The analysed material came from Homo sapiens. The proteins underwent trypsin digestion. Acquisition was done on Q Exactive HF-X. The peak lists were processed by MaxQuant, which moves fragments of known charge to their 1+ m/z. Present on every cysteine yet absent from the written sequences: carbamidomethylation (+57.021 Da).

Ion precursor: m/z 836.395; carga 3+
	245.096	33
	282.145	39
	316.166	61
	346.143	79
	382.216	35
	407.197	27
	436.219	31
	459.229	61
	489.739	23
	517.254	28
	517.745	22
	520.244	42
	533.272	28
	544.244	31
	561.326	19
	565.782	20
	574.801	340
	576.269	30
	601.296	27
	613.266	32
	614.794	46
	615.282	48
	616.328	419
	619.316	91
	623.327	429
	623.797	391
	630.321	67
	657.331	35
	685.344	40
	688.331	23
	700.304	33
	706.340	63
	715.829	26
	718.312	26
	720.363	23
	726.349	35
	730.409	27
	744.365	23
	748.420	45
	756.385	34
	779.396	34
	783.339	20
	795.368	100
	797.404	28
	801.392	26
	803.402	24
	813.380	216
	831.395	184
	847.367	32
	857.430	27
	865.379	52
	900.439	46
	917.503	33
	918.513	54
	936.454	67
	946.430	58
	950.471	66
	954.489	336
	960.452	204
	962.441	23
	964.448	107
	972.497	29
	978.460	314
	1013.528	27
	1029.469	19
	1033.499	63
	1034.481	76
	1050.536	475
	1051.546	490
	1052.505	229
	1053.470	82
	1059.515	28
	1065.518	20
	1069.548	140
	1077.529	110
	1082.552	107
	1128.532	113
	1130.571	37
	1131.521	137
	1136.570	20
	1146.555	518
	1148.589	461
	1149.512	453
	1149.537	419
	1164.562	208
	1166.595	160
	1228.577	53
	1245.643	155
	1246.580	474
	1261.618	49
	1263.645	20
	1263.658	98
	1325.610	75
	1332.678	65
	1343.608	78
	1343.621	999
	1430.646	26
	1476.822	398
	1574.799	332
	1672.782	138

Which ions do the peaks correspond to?
mz,ion
382.216,y3 +SNR(+6.02)
616.328,y5 +PH
783.339,y6 +S(+79.97)
1149.512,y10
1246.580,y11 +P
623.797,y11^2
1343.621,y12 +P
1430.646,y13 +S
715.829,y13^2
459.229,b4
657.331,b6 +PT
744.365,b7 +S
831.395,b8 +S
978.460,b9 +F
1077.529,b10 +V
1164.562,b11 +S
1261.618,b12 +P
685.344,y6-H3PO4
756.385,y7-H3PO4
857.430,y8-H3PO4
954.489,y9-H3PO4
1051.546,y10-H3PO4
1131.521,y10-H2O
1148.589,y11-H3PO4
1228.577,y11-H2O
574.801,y11-H3PO4^2
614.794,y11-H2O^2
615.282,y11-NH3^2
1245.643,y12-H3PO4
1325.610,y12-H2O
623.327,y12-H3PO4^2
1332.678,y13-H3PO4
726.349,b7-H2O
813.380,b8-H2O
960.452,b9-H2O
1013.528,b10-CH4SO
1059.515,b10-H2O
1146.555,b11-H2O
803.402,a8
950.471,a9
1136.570,a11
245.096,PM(+15.99) internal
282.145,SPP internal
346.143,PM(+15.99)T internal
520.244,PTSSF internal
544.244,PM(+15.99)TPT internal

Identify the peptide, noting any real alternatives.
  IPM(+15.99)TPTSSFVSPPPPTAS(+79.97)PHSNR(+6.02) (prob. 95%)

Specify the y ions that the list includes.
y3, y5, y6, y10, y11, y12 and y13.